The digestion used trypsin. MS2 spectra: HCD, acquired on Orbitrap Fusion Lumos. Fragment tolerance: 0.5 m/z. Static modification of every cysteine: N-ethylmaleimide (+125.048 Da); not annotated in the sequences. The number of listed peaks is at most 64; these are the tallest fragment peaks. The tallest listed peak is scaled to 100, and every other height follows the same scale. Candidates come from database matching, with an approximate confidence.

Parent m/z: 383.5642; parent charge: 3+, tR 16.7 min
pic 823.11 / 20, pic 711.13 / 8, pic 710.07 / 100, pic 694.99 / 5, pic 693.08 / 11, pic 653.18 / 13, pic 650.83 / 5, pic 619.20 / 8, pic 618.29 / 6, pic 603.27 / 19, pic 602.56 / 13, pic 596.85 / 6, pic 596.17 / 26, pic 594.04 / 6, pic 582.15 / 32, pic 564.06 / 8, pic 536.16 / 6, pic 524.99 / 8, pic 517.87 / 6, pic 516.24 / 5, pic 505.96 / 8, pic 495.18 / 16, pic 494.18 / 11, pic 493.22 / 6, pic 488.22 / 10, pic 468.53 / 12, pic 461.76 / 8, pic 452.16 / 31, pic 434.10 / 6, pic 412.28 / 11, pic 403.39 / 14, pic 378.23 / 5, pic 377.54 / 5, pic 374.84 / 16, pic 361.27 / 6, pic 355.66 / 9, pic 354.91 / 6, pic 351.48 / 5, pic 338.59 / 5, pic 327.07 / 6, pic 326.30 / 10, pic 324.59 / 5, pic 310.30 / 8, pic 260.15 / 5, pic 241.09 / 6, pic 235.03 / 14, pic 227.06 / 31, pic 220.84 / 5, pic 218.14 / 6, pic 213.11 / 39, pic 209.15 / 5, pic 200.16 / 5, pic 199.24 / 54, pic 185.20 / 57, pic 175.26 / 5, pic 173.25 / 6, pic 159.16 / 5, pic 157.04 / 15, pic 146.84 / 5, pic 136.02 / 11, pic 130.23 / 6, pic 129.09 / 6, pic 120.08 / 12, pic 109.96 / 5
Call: VLLINGSPHAK
Assignment confidence: confident, 99%
Alternatives: n/a
Modifications: none | Molecular formula: C52H89N15O14 | Calculated monoisotopic mass: 1147.6713 Da | Error: -0.5 ppm | Explained intensity: 45% | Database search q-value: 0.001 | Order not fixed by the main ion series: V1-L2, G6-S7, P8-H9, A10-K11
Peak identities:
  109.96 imm(H)
  185.20 a2
  213.11 b2
  218.14 y2
  227.06 y4++
  326.30 b3
  355.66 y7++
  412.28 y8++
  434.10 y4-H2O
  452.16 y4
  468.53 y9++
  596.17 y6
  710.07 y7
  711.13 y7 iso1
  823.11 y8